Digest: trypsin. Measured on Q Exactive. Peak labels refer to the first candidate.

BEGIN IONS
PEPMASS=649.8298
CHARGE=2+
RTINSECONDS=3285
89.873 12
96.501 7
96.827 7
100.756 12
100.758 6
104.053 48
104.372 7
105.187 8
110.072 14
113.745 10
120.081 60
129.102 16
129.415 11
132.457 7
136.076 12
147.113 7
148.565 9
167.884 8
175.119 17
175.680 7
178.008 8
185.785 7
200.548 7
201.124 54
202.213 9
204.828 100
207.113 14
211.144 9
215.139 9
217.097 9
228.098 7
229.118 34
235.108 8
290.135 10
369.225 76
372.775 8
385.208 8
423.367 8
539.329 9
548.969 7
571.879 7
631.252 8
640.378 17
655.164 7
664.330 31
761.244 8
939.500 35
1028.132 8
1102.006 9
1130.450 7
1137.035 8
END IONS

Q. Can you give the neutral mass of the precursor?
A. It is 1297.645 Da, since (m/z − 1.00728) × 2 gives that value.

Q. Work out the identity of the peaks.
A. 175.119: y1 +R | 369.225: y3 +PP | 539.329: y5 +GL | 640.378: y6 +T | 939.500: y9 +GNQ | 229.118: b2 +DL | 201.124: a2 | 104.053: imm(M)

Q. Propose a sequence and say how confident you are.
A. DLMGNQTGLPPR
Confidence: very high